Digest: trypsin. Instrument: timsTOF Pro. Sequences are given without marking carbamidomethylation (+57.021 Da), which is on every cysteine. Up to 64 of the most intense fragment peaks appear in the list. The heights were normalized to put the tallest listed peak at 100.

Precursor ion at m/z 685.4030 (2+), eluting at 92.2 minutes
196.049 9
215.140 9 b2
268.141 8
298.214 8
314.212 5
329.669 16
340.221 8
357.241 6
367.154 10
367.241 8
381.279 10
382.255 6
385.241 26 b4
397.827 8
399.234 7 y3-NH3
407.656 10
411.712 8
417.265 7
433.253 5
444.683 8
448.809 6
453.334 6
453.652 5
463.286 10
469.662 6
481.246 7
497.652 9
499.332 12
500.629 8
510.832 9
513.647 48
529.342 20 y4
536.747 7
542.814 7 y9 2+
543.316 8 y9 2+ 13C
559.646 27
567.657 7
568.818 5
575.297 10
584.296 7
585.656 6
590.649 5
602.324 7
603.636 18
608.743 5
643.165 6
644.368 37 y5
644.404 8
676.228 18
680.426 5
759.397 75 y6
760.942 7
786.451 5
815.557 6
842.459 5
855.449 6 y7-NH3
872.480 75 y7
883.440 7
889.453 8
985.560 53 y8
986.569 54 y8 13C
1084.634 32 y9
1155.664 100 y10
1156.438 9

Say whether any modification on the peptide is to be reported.
No modifications to list.

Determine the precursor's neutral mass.
1368.791 Da; that is (m/z − 1.00728) times 2.

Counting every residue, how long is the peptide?
Residue count: 12.

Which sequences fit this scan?
1) TIAVLLDDILQR (confident)

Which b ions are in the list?
b2 and b4.